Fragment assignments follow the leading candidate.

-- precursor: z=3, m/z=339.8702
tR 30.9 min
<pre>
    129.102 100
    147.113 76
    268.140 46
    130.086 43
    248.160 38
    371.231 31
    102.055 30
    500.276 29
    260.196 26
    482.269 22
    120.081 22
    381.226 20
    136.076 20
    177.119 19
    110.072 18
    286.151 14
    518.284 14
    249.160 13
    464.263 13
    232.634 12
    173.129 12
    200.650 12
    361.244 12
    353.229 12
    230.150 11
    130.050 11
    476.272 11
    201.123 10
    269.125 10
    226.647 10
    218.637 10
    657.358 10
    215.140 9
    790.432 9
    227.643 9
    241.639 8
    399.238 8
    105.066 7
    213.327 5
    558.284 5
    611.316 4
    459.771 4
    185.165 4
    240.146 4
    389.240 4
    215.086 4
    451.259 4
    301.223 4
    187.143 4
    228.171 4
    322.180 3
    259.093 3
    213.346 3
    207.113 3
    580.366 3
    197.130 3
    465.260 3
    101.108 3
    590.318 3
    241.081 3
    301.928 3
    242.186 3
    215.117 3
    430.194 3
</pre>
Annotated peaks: 147.113 = y1; 248.160 = y2; 361.244 = y3; 476.272 = y4; 590.318 = y5; 790.432 = y7; 459.771 = y8(2+); 228.171 = b2; 657.358 = b6; 129.102 = y1-H2O; 130.086 = y1-NH3; 230.150 = y2-H2O; 451.259 = y8-NH3(2+); 430.194 = internal SLND; 101.108 = immonium K
Matches:
#1 VKSLNDITK (confidence 99%)
Modified residues: none
Molecular formula: C44H80N12O15
Calculated mass: 1016.5866 Da
Mass error: +2.1 ppm
Matched intensity: 38%
Bonds covered: 7 of 8
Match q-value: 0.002
Protein's organism: Mus musculus
Neutral mass: 1016.589 Da

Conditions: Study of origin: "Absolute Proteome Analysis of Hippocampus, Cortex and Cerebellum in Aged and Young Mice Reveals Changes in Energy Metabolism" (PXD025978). Sample from Mus musculus. The sample: strain: C57BL/10J; extract: SDS lysate, MED FASP LysC and trypsin digest. Proteolytic enzyme: trypsin. Instrument: Q Exactive HF, HCD.